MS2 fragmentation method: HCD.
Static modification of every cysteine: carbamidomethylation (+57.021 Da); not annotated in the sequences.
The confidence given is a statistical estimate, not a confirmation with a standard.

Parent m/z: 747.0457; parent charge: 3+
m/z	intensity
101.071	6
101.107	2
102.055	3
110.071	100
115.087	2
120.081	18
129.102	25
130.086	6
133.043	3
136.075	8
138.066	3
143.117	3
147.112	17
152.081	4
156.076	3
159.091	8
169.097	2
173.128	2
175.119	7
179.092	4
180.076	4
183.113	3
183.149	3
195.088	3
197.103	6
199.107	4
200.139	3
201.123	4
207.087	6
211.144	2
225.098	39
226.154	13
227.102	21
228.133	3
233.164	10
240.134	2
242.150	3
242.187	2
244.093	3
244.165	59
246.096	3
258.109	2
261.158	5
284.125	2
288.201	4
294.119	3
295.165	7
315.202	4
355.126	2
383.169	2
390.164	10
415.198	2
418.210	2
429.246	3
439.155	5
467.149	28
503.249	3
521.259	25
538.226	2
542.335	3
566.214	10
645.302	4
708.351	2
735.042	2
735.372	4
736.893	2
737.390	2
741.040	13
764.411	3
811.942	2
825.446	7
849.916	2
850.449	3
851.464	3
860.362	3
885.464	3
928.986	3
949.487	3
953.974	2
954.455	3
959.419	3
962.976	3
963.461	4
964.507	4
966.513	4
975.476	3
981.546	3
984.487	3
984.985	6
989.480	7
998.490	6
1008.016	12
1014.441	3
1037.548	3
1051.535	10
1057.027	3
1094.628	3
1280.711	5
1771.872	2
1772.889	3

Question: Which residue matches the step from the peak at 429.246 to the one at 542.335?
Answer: The step is 113.089; leucine or isoleucine (L/I) has residue mass 113.084 and matches it.

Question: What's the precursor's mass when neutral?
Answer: The value is 2238.115 Da, the product of (m/z − 1.00728) and 3.

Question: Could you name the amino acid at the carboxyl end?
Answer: K, that is, lysine.

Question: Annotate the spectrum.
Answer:
- 147.112: y1 +K
- 244.165: y2 +P
- 315.202: y3 +A
- 429.246: y5 +GG
- 542.335: y6 +L
- 825.446: y9 +PGE
- 981.546: y10 +R
- 1094.628: y11 +L
- 1280.711: y12 +W
- 811.942: y15++ +ENV
- 885.464: y16++ +F
- 928.986: y17++ +S
- 964.507: y18++ +A
- 1008.016: y19++ +S
- 1051.535: y20++ +S
- 225.098: b2 +HS
- 383.169: b4 +SA
- 860.362: b8
- 959.419: b9 +V
- 962.976: b18++
- 998.490: b19++ +A
- 129.102: y1-H2O
- 130.086: y1-NH3
- 226.154: y2-H2O
- 207.087: b2-H2O
- 294.119: b3-H2O
- 953.974: b18-H2O++
- 954.455: b18-NH3++
- 989.480: b19-H2O++
- 197.103: a2
- 741.040: precursor-H2O+++
- 169.097: internal AP
- 228.133: internal LGG
- 244.093: internal EN
- 284.125: internal PGE
- 101.107: Imm-K
- 102.055: Imm-E
- 110.071: Imm-H
- 120.081: Imm-F
- 159.091: Imm-W

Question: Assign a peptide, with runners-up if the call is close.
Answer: HSSASFENVWLRPGELGGAPK - secure, 99%